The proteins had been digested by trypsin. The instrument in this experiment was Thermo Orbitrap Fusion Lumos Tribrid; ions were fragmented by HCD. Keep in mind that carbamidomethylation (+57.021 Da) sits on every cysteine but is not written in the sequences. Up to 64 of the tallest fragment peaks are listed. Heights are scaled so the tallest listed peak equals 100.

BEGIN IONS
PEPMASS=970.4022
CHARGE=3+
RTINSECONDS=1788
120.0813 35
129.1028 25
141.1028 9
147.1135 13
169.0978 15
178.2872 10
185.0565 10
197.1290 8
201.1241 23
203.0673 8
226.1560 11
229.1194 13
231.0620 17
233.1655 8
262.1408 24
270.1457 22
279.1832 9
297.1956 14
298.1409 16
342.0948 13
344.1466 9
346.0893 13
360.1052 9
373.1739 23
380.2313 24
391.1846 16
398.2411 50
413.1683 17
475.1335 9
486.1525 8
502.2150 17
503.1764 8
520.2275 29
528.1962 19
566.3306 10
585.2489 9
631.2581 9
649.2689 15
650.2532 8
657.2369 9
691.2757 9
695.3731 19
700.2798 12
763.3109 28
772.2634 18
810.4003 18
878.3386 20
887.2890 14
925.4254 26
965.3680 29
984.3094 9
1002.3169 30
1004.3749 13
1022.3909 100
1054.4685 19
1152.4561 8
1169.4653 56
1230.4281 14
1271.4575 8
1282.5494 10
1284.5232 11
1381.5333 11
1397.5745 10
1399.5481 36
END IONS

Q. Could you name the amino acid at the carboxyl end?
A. K, that is, lysine.

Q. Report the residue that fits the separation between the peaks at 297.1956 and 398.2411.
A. For a gap of 101.0455, the match is threonine (T), with residue mass 101.0477.

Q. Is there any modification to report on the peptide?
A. None.

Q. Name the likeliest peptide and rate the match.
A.
1. KPATPAEDDEDDDIDLFGSDNEEEDK [confident]

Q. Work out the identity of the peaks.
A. F immonium = 120.0813, y1-H2O = 129.1028, internal PA-CO = 141.1028, y1 = 147.1135, internal PA = 169.0978, internal SD-H2O = 185.0565, internal DI-CO = 201.1241, internal SD = 203.0673, b2 = 226.1560, internal DI = 229.1194, internal DD = 231.0620, y2 = 262.1408, internal PAT = 270.1457, b3-H2O = 279.1832, b3 = 297.1956, internal PAE = 298.1409, internal EDD-H2O = 342.0948, internal DDI = 344.1466, internal DDD = 346.0893, internal EDD = 360.1052, y3-H2O = 373.1739, b4-H2O = 380.2313, y3 = 391.1846, b4 = 398.2411, internal PAED = 413.1683, internal DDED = 475.1335, y4-H2O = 502.2150, y4 = 520.2275, internal PAEDD = 528.1962, b6 = 566.3306, b11^2 = 585.2489, y5-H2O = 631.2581, y5 = 649.2689, internal PAEDDE = 657.2369, b13-H2O^2 = 691.2757, b7 = 695.3731, b13^2 = 700.2798, y6 = 763.3109, b8 = 810.4003, y7 = 878.3386, b9 = 925.4254, y8 = 965.3680, y9-H2O = 1004.3749, y9 = 1022.3909, b10 = 1054.4685, b11-NH3 = 1152.4561, y10 = 1169.4653, y11 = 1282.5494, b12 = 1284.5232, b13-H2O = 1381.5333, y12 = 1397.5745, b13 = 1399.5481

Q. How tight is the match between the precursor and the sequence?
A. Theoretical m/z = 970.4037, thus error = -1.6 ppm.

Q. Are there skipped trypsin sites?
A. None present.